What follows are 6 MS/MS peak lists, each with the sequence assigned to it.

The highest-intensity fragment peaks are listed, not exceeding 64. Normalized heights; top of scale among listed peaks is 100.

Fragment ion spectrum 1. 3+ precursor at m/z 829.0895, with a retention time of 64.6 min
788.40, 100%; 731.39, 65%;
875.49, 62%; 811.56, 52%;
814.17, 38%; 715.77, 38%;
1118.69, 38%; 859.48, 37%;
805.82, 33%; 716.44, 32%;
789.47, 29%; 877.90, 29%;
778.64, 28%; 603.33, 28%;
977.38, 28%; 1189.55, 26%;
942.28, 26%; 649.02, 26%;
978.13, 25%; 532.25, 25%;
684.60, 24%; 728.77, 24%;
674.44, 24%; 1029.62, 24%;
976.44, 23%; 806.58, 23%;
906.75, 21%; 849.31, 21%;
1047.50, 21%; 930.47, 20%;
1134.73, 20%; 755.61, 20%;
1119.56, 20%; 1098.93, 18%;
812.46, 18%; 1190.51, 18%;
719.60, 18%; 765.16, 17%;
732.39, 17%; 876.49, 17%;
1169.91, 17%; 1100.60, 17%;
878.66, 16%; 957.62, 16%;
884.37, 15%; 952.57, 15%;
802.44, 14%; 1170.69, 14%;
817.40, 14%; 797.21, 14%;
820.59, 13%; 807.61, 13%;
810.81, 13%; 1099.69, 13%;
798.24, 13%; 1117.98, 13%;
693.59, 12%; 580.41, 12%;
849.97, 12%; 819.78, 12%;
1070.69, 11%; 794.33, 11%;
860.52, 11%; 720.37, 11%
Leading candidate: AIEEEFGVTAAAPVAVAAGGAADAGAAK
Est. probability: 99%
Close rivals: none close
Interpreted peaks: {"y6": 532.25, "y7": 603.33, "y8": 674.44, "y9": 731.39, "y10": 788.40, "y11": 859.48, "y12": 930.47, "y13": 1029.62, "y14": 1100.60, "y16²⁺": 649.02, "y19²⁺": 755.61, "y20²⁺": 805.82, "y23²⁺": 957.62, "b8": 875.49, "b9": 976.44, "b10": 1047.50, "b11": 1118.69, "b12": 1189.55, "b14²⁺": 693.59, "b16²⁺": 778.64, "b17²⁺": 814.17, "b19²⁺": 877.90, "b20²⁺": 906.75, "b21²⁺": 942.28, "b24²⁺": 1070.69, "b26²⁺": 1134.73, "y17²⁺ or b14-H2O²⁺": 684.60, "y9 iso1": 732.39, "y10 iso1": 789.47, "y11 iso1": 860.52, "b8 iso1": 876.49, "b11 iso1": 1119.56, "b12 iso1": 1190.51}

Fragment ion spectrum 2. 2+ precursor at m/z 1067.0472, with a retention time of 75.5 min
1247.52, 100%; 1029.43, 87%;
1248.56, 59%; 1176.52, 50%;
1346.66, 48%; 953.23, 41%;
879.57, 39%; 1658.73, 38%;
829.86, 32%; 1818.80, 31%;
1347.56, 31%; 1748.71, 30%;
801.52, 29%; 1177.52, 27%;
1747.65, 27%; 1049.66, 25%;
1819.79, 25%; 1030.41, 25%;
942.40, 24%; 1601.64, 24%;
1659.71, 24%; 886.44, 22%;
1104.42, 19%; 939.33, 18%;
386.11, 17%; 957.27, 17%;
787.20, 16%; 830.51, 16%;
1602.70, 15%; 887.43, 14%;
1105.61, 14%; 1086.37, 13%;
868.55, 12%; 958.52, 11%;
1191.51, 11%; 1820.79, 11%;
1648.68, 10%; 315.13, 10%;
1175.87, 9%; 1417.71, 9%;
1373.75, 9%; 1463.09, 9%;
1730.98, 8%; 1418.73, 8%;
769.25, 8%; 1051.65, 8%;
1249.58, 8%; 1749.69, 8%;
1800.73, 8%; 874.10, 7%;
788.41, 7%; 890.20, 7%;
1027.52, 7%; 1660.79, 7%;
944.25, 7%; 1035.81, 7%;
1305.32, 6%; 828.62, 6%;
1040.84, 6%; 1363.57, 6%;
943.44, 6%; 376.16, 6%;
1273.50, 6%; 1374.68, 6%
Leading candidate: DLFVGPSAVAFSNEDVVAPAK
Est. probability: 99%
Close rivals: none close
Interpreted peaks: {"y3": 315.13, "y4": 386.11, "y9": 942.40, "y10": 1029.43, "y11": 1176.52, "y12": 1247.52, "y13": 1346.66, "y14": 1417.71, "y16": 1601.64, "y16²⁺": 801.52, "y17": 1658.73, "y17²⁺": 829.86, "y18²⁺": 879.57, "y19²⁺": 953.23, "b3": 376.16, "b8": 787.20, "b9": 886.44, "b10": 957.27, "b11": 1104.42, "b12": 1191.51, "b16": 1648.68, "b17": 1747.65, "b18": 1818.80, "b8-H2O": 769.25, "b10-H2O": 939.33, "b18-H2O": 1800.73, "b9 iso1": 887.43, "y9 iso1": 943.44, "y10 iso1": 1030.41, "b11 iso1": 1105.61, "y11 iso1": 1177.52, "y12 iso1": 1248.56, "y13 iso1": 1347.56, "y14 iso1": 1418.73, "y16 iso1": 1602.70, "y17 iso1": 1659.71, "b17 iso1": 1748.71, "b18 iso1": 1819.79}

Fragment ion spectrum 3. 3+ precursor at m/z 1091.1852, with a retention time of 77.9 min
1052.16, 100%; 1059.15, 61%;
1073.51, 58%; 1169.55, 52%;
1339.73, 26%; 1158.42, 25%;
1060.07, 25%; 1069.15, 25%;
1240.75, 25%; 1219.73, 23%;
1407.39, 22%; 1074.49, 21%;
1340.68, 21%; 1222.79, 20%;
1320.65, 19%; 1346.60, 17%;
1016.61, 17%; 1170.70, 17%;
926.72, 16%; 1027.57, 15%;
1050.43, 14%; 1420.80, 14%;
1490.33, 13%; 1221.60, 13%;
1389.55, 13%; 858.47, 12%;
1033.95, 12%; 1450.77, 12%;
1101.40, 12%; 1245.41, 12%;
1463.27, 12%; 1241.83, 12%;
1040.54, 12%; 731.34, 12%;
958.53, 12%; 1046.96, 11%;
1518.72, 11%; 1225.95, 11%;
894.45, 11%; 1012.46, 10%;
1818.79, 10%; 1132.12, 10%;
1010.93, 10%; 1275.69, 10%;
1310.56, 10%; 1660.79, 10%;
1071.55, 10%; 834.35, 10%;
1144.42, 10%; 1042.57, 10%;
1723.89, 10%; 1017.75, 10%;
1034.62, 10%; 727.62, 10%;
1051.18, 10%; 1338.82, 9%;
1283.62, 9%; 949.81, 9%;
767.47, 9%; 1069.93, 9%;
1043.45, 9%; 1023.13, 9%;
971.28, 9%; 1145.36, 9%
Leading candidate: VALQSDDVELVAVNDPFITTEYM[Oxidation]TYM[Oxidation]FK
Est. probability: 90%
Close rivals: none close
Interpreted peaks: {"y8": 1144.42, "y9": 1245.41, "y10": 1346.60, "y14": 1818.79, "y16²⁺": 1016.61, "y17²⁺": 1052.16, "y18²⁺": 1101.40, "y19²⁺": 1158.42, "b11": 1169.55, "b12": 1240.75, "b13": 1339.73, "b14²⁺": 727.62, "y6-H2O": 834.35, "b25-H2O²⁺": 1407.39, "y20²⁺ or b12-H2O": 1222.79, "y8 iso1": 1145.36, "b11 iso1": 1170.70, "b12 iso1": 1241.83, "b13 iso1": 1340.68}

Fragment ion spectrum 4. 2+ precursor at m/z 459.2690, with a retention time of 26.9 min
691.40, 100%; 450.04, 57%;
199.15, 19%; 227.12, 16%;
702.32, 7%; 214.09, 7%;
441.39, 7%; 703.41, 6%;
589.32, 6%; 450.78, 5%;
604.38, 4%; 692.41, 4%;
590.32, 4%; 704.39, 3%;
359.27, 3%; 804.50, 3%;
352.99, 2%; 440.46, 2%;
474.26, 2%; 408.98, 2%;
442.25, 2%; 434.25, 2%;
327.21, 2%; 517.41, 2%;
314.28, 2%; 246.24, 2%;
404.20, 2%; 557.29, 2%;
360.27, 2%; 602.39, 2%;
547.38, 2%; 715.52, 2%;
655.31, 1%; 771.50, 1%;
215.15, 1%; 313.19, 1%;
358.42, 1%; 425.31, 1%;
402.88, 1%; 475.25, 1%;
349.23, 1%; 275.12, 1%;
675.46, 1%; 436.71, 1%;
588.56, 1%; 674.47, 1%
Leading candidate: IISSIEQK
Est. probability: 98%
Close rivals: none close
Interpreted peaks: {"y5": 604.38, "y6": 691.40, "y7": 804.50, "b2": 227.12, "a2": 199.15, "precursor-H2O²⁺": 450.04, "y6 iso1": 692.41}

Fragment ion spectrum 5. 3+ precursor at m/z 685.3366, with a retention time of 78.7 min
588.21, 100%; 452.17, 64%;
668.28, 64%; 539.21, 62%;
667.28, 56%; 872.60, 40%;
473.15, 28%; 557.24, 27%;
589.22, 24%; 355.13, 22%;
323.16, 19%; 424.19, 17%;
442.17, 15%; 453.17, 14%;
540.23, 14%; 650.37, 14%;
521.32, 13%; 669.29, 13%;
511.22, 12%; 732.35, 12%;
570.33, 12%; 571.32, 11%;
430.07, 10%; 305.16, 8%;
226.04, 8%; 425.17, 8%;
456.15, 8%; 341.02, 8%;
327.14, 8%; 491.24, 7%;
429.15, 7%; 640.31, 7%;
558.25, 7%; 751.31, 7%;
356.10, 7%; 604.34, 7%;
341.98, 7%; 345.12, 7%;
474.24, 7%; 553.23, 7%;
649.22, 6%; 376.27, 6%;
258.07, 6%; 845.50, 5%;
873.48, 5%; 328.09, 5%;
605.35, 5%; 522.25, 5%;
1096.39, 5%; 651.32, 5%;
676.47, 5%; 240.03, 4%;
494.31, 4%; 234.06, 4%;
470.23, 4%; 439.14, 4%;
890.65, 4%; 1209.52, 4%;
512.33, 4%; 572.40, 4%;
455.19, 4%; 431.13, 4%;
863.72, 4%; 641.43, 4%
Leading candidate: FYPEDVSEELIQDITQK
Est. probability: 90%
Close rivals: none close
Interpreted peaks: {"y3": 376.27, "y5": 604.34, "y6": 732.35, "y7": 845.50, "y15²⁺": 872.60, "b6": 751.31, "b9": 1096.39, "b10": 1209.52, "b15²⁺": 890.65}

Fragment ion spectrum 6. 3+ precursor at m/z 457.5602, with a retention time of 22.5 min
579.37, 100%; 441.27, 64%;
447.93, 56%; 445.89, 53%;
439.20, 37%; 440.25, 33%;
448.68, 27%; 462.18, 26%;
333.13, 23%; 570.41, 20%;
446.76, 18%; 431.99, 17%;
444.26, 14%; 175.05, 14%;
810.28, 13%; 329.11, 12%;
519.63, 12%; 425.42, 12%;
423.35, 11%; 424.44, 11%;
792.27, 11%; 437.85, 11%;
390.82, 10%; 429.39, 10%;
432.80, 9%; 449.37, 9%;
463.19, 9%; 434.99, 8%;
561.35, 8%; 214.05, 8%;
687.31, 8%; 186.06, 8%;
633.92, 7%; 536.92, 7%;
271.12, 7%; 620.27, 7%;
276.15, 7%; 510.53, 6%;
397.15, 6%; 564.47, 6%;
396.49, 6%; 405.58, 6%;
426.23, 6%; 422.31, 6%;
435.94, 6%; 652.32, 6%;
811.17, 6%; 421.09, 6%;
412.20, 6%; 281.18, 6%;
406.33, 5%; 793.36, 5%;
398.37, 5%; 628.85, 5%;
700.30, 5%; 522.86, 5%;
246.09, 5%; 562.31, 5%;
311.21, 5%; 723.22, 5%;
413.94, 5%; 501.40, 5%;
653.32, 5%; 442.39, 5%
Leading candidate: NVIHGSDSVESAR
Est. probability: 99%
Close rivals: none close
Interpreted peaks: {"y1": 175.05, "y2": 246.09, "y3": 333.13, "y4": 462.18, "y5": 561.35, "y10²⁺": 522.86, "y11²⁺": 579.37, "y12²⁺": 628.85, "b2": 214.05, "b7": 723.22, "b8": 810.28, "b10²⁺": 519.63, "y4-H2O": 444.26, "y11-H2O²⁺": 570.41, "b8-H2O": 792.27, "a2": 186.06, "y4 iso1": 463.19, "b8-H2O iso1": 793.36, "b8 iso1": 811.17}

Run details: The peptides come from proteins digested with trypsin. Which instrument and fragmentation? LTQ Orbitrap Velos and CID. MS2 resolution: low (0.5 m/z tolerance).